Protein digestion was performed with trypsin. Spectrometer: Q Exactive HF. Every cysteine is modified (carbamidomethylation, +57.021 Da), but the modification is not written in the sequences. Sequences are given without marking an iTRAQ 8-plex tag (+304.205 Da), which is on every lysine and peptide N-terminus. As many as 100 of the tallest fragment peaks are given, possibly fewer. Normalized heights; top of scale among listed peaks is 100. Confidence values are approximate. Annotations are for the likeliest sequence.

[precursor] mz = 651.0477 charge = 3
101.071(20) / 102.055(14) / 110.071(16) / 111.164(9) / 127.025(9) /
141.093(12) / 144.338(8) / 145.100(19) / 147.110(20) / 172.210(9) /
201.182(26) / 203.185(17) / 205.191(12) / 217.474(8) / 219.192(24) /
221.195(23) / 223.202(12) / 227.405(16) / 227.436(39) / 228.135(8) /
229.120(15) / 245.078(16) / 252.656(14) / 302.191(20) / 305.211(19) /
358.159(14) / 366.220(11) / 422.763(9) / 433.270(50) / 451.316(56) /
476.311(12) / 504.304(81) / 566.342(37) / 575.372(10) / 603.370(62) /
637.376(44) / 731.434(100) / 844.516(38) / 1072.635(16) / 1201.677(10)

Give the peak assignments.
mz,ion
101.071,immonium Q
102.055,immonium E
228.135,int VQ
229.120,int LD
245.078,int DE
305.211,intact tag
358.159,int LDE
433.270,b1
451.316,y1
476.311,a2
504.304,b2
566.342,y2
575.372,a3
603.370,b3
637.376,y3
731.434,b4
844.516,b5
1072.635,b7
1201.677,b8

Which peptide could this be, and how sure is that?
QAVQILDELADK (prob. 0.99)

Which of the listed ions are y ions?
y1, y2 and y3.

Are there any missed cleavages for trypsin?
Missed cleavages: none.

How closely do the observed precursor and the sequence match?
The calculated m/z is 651.0488, so the error is -1.8 ppm.

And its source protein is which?
Endophilin-A2 (A0A8C2P5J1), residues 264 to 275 (other genes whose proteins hold it: 2).